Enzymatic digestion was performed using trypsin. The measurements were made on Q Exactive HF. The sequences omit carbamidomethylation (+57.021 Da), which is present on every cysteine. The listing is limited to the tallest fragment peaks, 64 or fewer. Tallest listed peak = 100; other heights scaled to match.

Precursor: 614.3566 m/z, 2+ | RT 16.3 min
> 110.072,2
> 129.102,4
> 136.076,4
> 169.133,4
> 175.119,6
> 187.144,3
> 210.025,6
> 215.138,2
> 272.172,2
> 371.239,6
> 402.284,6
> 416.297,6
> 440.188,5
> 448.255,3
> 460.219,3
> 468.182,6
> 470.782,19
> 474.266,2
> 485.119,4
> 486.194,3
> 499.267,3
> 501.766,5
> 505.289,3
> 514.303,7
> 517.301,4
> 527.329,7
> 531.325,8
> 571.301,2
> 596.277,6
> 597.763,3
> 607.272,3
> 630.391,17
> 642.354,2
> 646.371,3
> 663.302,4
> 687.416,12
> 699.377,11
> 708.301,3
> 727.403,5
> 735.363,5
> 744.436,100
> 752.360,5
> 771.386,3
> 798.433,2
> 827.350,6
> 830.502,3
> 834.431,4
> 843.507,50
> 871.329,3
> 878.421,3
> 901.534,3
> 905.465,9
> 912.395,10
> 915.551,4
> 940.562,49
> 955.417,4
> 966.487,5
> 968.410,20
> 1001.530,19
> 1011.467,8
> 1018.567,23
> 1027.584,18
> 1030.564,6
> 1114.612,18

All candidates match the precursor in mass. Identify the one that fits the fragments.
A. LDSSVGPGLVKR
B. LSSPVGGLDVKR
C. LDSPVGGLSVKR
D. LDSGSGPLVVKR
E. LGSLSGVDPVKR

Answer: B
Counting the matched b and y ions gives 3 for A, 12 for B, 3 for C, 3 for D and 3 for E.

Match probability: 99%
Peaks accounted for: 175.12 is y1, 402.28 is y3, 517.30 is y4, 630.39 is y5, 687.42 is y6, 744.44 is y7, 843.51 is y8, 940.56 is y9, 470.78 is y9++, 1027.58 is y10, 514.30 is y10++, 1114.61 is y11, 727.40 is y7-NH3, 505.29 is y10-H2O++